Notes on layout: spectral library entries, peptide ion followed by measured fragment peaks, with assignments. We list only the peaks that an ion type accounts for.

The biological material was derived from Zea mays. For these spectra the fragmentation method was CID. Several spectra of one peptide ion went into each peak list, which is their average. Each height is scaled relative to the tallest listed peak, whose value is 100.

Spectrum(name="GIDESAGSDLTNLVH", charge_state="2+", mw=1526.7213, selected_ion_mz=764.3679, peak_mz=[245.074, 286.134, 332.103, 415.174, 482.268, 484.194, 502.209, 545.248, 555.233, 573.243, 583.312, 630.269, 696.397, 717.297, 755.351, 755.858, 811.419, 898.450, 955.473, 1026.509, 1113.537, 1357.605], h=[16, 18, 16, 14, 14, 13, 17, 10, 13, 13, 35, 9, 24, 9, 13, 17, 28, 30, 100, 47, 48, 17], assignment=["internal DE", "b3+", "internal DES", "b4+", "y4+", "b5-H2O+", "b5+", "a6+", "b6-H2O+", "b6+", "y5+", "b7+", "y6+", "b8+", "prec-H2O++", "prec-H2O++ isotope", "y7+", "y8+", "y9+", "y10+", "y11+", "y13+"])
Estimated confidence: confident